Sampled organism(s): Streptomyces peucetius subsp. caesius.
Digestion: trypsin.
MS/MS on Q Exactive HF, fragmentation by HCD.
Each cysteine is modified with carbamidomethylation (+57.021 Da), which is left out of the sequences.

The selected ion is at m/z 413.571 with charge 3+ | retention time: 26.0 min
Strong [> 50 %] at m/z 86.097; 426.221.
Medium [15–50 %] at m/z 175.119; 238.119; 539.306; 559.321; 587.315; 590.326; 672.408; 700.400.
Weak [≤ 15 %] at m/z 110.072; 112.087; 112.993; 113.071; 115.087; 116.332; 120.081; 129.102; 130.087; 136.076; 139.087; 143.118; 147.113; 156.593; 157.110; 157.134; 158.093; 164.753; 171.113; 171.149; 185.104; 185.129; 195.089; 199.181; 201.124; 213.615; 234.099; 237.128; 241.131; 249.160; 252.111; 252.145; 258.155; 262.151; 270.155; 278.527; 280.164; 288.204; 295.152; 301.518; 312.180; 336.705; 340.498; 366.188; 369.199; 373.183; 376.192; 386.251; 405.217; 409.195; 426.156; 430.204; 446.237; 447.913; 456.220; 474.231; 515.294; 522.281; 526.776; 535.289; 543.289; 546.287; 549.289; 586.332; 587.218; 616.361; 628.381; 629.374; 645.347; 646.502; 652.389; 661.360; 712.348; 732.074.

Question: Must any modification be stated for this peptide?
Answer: No, none.

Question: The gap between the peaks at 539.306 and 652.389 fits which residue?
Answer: That is a gap of 113.083, so it matches leucine or isoleucine (L/I) (residue mass 113.084).

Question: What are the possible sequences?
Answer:
- TRDTLLIGGHR - 99%

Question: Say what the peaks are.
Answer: y1 175.119 | y2 312.180 | y2++ 156.593 | y3 369.199 | y3++ 185.104 | y4 426.221 | y4++ 213.615 | y5 539.306 | y5++ 270.155 | y6 652.389 | b2 258.155 | b3 373.183 | b4 474.231 | b5 587.315 | b6 700.400 | y1-H2O 157.110 | y1-NH3 158.093 | y2-NH3 295.152 | y4-NH3 409.195 | y5-NH3 522.281 | b2-NH3 241.131 | b4-H2O 456.220 | a4 446.237 | a5 559.321 | a6 672.408 | internal IG-CO 143.118 | internal IG 171.113 | internal GH 195.089 | internal GGH 252.111 | imm L/I 86.097 | imm H 110.072 | imm R-NH3 112.087

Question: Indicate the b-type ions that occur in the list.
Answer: b2, b3, b4, b5 and b6.

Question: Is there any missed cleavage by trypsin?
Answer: 1, located after R2.

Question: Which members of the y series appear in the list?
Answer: y1, y2, y3, y4, y5 and y6.